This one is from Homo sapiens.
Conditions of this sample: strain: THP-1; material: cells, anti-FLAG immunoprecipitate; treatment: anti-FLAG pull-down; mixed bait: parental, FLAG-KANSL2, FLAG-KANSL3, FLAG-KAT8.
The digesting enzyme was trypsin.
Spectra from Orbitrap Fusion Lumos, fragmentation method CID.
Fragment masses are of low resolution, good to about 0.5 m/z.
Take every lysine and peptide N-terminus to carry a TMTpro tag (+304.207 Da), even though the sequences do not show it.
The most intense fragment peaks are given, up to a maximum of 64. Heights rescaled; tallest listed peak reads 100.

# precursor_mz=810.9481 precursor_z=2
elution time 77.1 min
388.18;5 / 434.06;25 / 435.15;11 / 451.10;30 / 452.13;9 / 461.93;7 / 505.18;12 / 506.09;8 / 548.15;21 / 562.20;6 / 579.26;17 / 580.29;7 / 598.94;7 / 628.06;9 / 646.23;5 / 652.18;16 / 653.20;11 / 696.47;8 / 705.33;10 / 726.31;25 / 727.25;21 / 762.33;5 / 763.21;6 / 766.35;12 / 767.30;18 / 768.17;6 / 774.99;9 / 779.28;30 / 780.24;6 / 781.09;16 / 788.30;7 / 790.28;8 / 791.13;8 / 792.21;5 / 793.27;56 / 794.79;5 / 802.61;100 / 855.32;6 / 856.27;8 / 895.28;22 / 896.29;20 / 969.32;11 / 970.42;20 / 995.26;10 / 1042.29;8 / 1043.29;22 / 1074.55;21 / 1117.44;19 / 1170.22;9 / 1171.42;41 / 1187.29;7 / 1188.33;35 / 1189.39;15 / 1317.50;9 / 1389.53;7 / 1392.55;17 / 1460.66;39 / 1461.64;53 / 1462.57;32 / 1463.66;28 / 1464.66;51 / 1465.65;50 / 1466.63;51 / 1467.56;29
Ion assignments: y1 451.10; y2 579.26; y3 726.31; y4 855.32; y5 969.32; b1 434.06; b2 505.18; b3 652.18; b4 766.35; b5 895.28; b6 1042.29; y2-NH3 562.20; precursor-NH3^2 802.61; y1 13C 452.13; y2 13C 580.29
Candidate sequences: {"EAFNEFQK": "very strong, 99%"}
Calculated mass: 1619.8805 Da; Precursor mass error: +0.7 ppm; Explained intensity: 25%; Backbone bonds with an ion: 7 of 7; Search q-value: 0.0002; Taxon: Homo sapiens; Stretches of unproven order: none